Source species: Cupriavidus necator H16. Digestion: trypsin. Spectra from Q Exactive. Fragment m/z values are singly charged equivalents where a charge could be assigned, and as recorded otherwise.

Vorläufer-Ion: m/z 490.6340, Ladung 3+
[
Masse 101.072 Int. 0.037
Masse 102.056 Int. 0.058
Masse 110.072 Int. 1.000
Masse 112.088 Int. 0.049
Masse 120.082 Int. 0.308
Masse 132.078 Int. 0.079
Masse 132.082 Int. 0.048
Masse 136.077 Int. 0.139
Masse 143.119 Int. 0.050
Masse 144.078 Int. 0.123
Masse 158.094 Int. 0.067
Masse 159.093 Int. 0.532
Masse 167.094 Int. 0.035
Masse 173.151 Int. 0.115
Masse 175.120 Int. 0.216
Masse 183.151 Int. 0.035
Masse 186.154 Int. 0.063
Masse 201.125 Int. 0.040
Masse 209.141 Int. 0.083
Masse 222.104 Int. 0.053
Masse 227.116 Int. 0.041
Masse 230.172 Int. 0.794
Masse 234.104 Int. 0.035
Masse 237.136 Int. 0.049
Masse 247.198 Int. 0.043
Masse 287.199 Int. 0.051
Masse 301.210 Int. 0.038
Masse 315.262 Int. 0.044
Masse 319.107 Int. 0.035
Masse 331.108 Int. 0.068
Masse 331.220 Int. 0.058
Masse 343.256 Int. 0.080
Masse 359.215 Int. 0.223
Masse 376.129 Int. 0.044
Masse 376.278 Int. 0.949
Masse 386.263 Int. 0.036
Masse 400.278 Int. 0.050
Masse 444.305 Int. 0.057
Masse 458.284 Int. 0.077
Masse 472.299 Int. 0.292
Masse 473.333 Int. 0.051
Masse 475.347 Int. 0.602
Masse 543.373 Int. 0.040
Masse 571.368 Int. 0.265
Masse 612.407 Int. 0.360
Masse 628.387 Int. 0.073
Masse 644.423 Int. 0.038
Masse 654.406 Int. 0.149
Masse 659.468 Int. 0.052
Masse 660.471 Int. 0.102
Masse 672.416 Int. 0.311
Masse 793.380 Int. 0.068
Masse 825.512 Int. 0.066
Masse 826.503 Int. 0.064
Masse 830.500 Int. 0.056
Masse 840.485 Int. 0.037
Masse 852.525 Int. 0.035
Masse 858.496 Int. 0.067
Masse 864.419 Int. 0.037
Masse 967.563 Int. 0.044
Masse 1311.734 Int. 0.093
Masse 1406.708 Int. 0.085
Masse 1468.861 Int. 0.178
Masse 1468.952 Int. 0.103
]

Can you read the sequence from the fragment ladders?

The neutral mass is 1468.880 Da for the 3+ precursor at m/z 490.6340.

y ladder, starting at 19.018 for water plus a proton, read from the C-terminus:
y1 376.278: +357.260 = K(+229.16)
y2 475.347: +99.069 = V
y3 612.407: +137.060 = H
Subtract the last y ion from the whole peptide (MH+): 857.48 = residues not identified by this step

From the N-terminus, the b series, with one proton (1.007) as its origin:
b1 359.215: +358.208 = E with the terminal +229.16
b2 472.299: +113.084 = L/I
b3 571.368: +99.069 = V
b4 672.416: +101.048 = T
b5 858.496: +186.080 = W
The whole peptide (MH+ - H2O) lies 593.38 above the last b ion, matching residues not identified by this step

The matching peptide is (+229.16)-EIVTWHVK(+229.16); 1468.881 Da is its calculated mass. The masses do not tell L from I, so that choice is not read from the ladders.

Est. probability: 99%
Peaks accounted for: immonium E = 102.056; immonium H = 110.072; immonium W = 159.093; int. VT = 201.125; int. HV-CO = 209.141; intact tag = 230.172; int. HV = 237.136; a1 = 331.220; b1 = 359.215; y1 = 376.278; a2 = 444.305; b2 = 472.299; y2 = 475.347; a3 = 543.373; b3 = 571.368; y3 = 612.407; a4 = 644.423; b4-H2O = 654.406; b4 = 672.416; a5 = 830.500; b5-H2O = 840.485; b5 = 858.496